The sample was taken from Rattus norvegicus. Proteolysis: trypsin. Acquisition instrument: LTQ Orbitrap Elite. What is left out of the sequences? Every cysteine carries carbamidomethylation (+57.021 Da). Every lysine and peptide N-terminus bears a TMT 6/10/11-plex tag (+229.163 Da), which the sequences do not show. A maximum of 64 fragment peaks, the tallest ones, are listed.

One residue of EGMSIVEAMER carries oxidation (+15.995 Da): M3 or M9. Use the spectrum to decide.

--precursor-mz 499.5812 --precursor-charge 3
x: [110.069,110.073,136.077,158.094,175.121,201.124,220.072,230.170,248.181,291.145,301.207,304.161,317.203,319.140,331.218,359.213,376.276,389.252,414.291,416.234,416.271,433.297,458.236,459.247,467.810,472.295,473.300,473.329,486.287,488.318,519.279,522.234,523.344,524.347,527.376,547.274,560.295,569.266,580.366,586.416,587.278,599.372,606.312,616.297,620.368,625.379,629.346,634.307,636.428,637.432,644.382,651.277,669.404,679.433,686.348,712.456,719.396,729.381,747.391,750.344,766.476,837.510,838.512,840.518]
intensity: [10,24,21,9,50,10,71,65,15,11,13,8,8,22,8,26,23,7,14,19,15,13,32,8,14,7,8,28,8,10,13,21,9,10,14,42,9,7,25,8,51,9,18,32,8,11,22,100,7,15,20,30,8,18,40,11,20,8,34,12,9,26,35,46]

On the basis of b3 at 547.274, b4 at 634.307 and b5 at 747.391, the site that fits is M9, not M3. Localized to M9: EGMSIVEAM[+15.9949]ER.

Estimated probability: 0.99
Marked peaks: 158.094 = y1-NH3 | 175.121 = y1 | 230.170 = whole tag | 304.161 = y2 | 331.218 = a1 | 359.213 = b1 | 416.234 = b2 | 458.236 = y4-CH4SO | 519.279 = a3 | 522.234 = y4 | 547.274 = b3 | 587.278 = y5-CH4SO | 606.312 = a4 | 616.297 = b4-H2O | 634.307 = b4 | 651.277 = y5 | 686.348 = y6-CH4SO | 719.396 = a5 | 729.381 = b5-H2O | 747.391 = b5 | 750.344 = y6